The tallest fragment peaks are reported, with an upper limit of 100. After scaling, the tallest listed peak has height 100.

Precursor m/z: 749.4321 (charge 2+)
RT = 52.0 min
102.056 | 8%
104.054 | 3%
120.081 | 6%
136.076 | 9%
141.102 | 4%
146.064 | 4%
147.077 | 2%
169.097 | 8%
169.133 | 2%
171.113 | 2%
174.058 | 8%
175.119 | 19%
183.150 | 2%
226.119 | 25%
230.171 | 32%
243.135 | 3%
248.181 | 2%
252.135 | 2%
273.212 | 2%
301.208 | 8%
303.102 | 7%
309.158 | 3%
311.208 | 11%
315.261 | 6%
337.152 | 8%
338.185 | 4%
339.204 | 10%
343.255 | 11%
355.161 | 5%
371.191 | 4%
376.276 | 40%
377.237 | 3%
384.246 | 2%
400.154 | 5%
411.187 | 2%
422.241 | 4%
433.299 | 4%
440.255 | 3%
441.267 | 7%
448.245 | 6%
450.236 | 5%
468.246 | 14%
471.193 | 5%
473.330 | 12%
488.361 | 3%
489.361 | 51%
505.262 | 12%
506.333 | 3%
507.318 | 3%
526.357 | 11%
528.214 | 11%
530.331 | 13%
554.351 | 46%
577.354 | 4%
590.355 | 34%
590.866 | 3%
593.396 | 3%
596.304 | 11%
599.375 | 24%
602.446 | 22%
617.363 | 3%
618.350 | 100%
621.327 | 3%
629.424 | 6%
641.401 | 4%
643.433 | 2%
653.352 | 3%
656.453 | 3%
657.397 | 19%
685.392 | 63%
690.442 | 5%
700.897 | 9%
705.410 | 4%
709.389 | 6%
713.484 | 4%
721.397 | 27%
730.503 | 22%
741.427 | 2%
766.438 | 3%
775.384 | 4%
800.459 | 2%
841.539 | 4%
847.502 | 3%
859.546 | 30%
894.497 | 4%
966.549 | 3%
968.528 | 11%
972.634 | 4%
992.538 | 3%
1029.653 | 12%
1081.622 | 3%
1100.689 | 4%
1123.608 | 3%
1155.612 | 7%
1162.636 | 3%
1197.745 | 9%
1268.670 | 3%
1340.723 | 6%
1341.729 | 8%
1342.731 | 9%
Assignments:
175.12: y1
530.33: y4
992.54: y8
1155.61: y9
343.26: b1
577.35: b3
690.44: b4
968.53: b6
1081.62: b7
315.26: a1
102.06: E immonium
136.08: Y immonium
230.17: intact tag
Candidate: [TMT6plex]-IYAIYDLIER
Confidence: 0.80
Precursor neutral mass: 1496.850 Da

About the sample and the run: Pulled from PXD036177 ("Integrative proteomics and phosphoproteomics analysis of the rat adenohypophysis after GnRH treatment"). The sample is from Rattus norvegicus. Digestion protease: trypsin. Instrument: Q Exactive HF (fragmentation by HCD).